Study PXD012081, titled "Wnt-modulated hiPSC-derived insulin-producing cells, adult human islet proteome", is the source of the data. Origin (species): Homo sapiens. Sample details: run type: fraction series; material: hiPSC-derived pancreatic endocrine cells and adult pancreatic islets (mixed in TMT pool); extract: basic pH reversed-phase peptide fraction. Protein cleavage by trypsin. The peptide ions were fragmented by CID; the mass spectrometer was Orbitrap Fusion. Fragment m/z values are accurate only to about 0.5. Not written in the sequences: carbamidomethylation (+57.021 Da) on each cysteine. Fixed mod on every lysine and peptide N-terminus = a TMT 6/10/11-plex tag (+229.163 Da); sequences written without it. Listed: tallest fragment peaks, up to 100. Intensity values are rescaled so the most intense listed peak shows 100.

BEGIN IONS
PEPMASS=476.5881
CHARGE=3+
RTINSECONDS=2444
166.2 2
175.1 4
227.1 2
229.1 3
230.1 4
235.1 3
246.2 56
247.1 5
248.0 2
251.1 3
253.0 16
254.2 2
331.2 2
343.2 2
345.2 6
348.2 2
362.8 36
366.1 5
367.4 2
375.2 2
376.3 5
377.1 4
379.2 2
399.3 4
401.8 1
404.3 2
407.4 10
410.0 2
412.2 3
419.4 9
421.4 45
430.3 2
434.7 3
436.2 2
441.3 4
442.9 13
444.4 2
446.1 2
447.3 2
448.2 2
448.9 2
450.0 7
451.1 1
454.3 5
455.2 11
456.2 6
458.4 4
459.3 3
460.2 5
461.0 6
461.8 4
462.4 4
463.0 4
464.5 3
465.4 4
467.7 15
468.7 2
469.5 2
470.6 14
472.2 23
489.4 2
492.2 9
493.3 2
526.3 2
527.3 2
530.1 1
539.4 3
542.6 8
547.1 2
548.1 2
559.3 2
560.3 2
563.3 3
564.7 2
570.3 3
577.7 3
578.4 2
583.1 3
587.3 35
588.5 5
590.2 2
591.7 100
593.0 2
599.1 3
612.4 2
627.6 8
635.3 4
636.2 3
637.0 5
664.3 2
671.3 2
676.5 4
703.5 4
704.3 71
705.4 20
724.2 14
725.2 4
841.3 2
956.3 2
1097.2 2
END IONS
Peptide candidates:
* DFVLHDPEAR (prob. 99%)
Molecular formula: C61[13C]4H99N16[15N]O19
Calculated monoisotopic mass: 1426.7408 Da
Error: +1.2 ppm
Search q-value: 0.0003
From protein: Inactive dipeptidyl peptidase 10 (DPP10, Q8N608)
Residues: 78-87
Organism: Homo sapiens
Neutral mass: 1426.742 Da
Stretches of unproven order: none
Matched peaks:
175.1 y1+
246.2 y2+
345.2 b1+
362.8 y6++
419.4 y7++
421.4 b5++
454.3 y4-H2O+
455.2 y4-NH3+
472.2 y4+
492.2 b2+
493.3 b2+ M+1
527.3 b7++
542.6 y9++
563.3 a3+
587.3 y5+
588.5 y5+ M+1
591.7 b8++
704.3 b4+
705.4 b4+ M+1
724.2 y6+
725.2 y6+ M+1